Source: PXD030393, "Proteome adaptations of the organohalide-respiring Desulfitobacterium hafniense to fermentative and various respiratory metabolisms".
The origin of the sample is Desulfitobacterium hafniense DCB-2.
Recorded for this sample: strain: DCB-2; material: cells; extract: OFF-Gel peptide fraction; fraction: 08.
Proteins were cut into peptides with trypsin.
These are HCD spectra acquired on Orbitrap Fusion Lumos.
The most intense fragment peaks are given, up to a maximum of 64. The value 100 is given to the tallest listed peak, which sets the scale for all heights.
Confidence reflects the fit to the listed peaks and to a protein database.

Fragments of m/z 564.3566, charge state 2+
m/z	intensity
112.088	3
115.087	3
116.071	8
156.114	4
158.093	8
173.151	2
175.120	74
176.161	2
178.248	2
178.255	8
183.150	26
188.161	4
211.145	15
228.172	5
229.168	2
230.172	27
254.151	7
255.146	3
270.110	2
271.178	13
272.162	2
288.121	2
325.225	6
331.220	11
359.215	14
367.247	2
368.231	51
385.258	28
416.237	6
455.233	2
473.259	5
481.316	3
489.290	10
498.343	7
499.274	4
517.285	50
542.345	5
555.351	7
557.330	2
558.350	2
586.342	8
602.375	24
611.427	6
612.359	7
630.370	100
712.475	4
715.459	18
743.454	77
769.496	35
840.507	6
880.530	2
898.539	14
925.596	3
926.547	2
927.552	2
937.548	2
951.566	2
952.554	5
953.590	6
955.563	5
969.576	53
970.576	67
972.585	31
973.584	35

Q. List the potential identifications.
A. (tmt)-EGTLIPIR
Match probability: 99%

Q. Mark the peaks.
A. 112.09 -> R-NH3 immonium, 158.09 -> y1-NH3, 175.12 -> y1, 183.15 -> int(IP-CO), 211.15 -> int(IP), 230.17 -> tag ion, 254.15 -> int(GTL-H2O), 271.18 -> y2-NH3, 272.16 -> int(GTL), 331.22 -> a1, 359.22 -> b1, 367.25 -> y3-H2O, 368.23 -> y3-NH3, 385.26 -> y3, 416.24 -> b2, 481.32 -> y4-NH3, 489.29 -> a3, 498.34 -> y4, 499.27 -> b3-H2O, 517.29 -> b3, 555.35 -> prec-H2O^2+, 602.38 -> a4, 611.43 -> y5, 612.36 -> b4-H2O, 630.37 -> b4, 712.48 -> y6, 715.46 -> a5, 743.45 -> b5, 769.50 -> y7, 840.51 -> b6, 925.60 -> a7, 953.59 -> b7

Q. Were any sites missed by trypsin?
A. No site was missed.

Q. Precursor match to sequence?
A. By calculation the m/z is 564.3529, which means an error of +6.5 ppm.